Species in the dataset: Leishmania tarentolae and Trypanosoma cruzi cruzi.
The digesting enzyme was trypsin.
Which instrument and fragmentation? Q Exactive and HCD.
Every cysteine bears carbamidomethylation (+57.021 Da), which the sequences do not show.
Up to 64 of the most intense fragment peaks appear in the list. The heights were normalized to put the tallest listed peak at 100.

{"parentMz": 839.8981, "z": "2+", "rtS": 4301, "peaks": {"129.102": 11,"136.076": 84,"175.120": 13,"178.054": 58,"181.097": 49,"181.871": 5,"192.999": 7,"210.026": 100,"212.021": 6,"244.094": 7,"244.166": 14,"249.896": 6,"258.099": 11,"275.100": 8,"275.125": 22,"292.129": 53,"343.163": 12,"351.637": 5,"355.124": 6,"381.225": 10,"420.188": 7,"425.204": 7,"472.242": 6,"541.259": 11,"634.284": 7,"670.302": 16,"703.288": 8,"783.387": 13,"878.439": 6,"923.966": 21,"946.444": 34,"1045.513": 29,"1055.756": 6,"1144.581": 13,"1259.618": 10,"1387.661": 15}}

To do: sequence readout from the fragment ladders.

With a charge of 2+, the precursor at m/z 839.8981 amounts to 1677.782 Da as a neutral molecule.

From a start of water plus a proton (19.018), the y ions read from the C-terminal end:
y2 244.166: +225.148 = maybe K + P; order not shown
y3 381.225: +137.059 = H
y4 541.259: +160.034 = C(+57.02)
y5 670.302: +129.043 = E
y6 783.387: +113.085 = L/I
y7 946.444: +163.057 = Y
y8 1045.513: +99.069 = V
y9 1144.581: +99.068 = V
y10 1259.618: +115.037 = D
y11 1387.661: +128.043 = Q
From the last y ion to the intact peptide (MH+): 291.13 = maybe Q + Y; order not shown

b series (read from the N-terminus; start 1.007, a proton):
b2 292.129: +291.122 = maybe Q + Y; order not shown
b3 420.188: +128.059 = Q
b5 634.284: +214.096 = maybe D + V; order not shown

The steps fix <gap 291.122>QDVVYLECH<gap 225.148>, where a mass stands for residues that they leave open. I and L are not distinguished.

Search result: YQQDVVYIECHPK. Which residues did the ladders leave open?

YQ weighs 291.122, for the gap of 291.122.
PK weighs 225.148, for the gap of 225.148.
Peptide mass: 1677.782 Da (calculated).

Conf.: 99%
Annotated peaks:
| m/z | ion |
|---|---|
| 129.10 | y1-18 |
| 136.08 | immonium Y |
| 244.09 | internal-QD |
| 244.17 | y2 |
| 275.10 | b2-17 |
| 292.13 | b2 |
| 343.16 | internal-QDV |
| 381.23 | y3 |
| 420.19 | b3 |
| 541.26 | y4 |
| 634.28 | b5 |
| 670.30 | y5 |
| 783.39 | y6 |
| 946.44 | y7 |
| 1045.51 | y8 |
| 1144.58 | y9 |
| 1259.62 | y10 |
| 1387.66 | y11 |